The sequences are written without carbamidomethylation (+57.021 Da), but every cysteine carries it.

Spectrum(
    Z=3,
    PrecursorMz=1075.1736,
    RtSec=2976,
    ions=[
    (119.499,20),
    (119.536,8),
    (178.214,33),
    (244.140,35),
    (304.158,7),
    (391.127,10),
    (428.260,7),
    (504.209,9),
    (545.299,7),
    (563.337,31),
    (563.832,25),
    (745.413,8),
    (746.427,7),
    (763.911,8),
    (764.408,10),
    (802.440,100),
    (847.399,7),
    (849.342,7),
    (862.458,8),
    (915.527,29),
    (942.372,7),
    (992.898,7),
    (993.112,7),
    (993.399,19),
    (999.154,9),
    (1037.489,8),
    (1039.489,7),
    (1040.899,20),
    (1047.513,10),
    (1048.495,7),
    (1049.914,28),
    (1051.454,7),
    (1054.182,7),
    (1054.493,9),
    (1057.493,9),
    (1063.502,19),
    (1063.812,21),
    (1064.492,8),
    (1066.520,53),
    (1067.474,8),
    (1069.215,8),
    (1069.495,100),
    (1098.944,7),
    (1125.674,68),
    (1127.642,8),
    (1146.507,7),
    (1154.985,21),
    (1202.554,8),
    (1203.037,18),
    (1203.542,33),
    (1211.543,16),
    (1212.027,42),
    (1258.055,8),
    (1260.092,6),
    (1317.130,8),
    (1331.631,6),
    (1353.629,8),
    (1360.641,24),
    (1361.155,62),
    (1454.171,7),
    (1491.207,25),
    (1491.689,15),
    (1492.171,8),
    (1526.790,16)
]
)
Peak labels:
| m/z | ion |
|---|---|
| 304.16 | y2 |
| 545.30 | y4 |
| 745.41 | y6 |
| 802.44 | y7 |
| 915.53 | y8 |
| 1125.67 | y10 |
| 563.34 | y10++ |
| 1526.79 | y14 |
| 763.91 | y14++ |
| 1047.51 | y19++ |
| 1260.09 | y22++ |
| 1317.13 | y23++ |
| 1360.64 | y24++ |
| 391.13 | b3 |
| 504.21 | b4 |
| 849.34 | b14++ |
| 942.37 | b16++ |
| 992.90 | b17++ |
| 1049.91 | b18++ |
| 1154.99 | b20++ |
| 1211.54 | b21++ |
| 1040.90 | b18-H2O++ |
| 1202.55 | b21-H2O++ |
| 1203.04 | b21-NH3++ |
| 1069.50 | precursor-NH3+++ |
| 563.83 | y10++ M+1 |
| 746.43 | y6 M+1 |
| 764.41 | y14++ M+1 |
| 1203.54 | b21-NH3++ M+1 |
| 1212.03 | b21++ M+1 |
| 1361.16 | y24++ M+1 |
Candidate: ETCISNDFYSHM[Oxidation]PVGETNPLIGSLLQER
How sure: 99%
Mods: oxidation on M12
Chemical formula: C138H215N37O48S2
Calculated mass: 3222.4962 Da
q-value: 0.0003
Neutral mass: 3222.499 Da
Order not shown by the fragments: E1-C3, D7-Y9, S10-V14, G15-E16, P19-L20, S23-L24, L25-Q26, E27-R28

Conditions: Sample details: run type: standard; material: synthetic tryptic peptide pool. MS instrument: Orbitrap Fusion ETD | fragmentation: HCD. Source: synthetic peptides.